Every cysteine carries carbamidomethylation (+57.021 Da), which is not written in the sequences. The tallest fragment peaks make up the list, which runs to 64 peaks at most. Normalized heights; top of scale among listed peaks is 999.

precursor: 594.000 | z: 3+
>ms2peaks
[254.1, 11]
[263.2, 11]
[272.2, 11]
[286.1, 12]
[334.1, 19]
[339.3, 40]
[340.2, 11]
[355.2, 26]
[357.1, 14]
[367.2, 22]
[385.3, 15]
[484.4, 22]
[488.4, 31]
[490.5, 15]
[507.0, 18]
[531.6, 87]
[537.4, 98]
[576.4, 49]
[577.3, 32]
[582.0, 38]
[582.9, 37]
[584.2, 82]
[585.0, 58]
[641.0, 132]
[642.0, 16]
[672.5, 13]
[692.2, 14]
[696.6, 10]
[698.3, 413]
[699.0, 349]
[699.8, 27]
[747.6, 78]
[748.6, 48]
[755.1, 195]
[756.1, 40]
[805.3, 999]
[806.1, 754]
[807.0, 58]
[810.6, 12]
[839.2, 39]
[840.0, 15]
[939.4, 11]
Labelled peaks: none
Sequence: unknown

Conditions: The study's record names Homo sapiens and Mus musculus. Recorded for this sample: method: CID, ion trap MS/MS peak list (MaxQuant). Digest: trypsin. Low-resolution MS/MS; allow 0.5 m/z on fragment masses.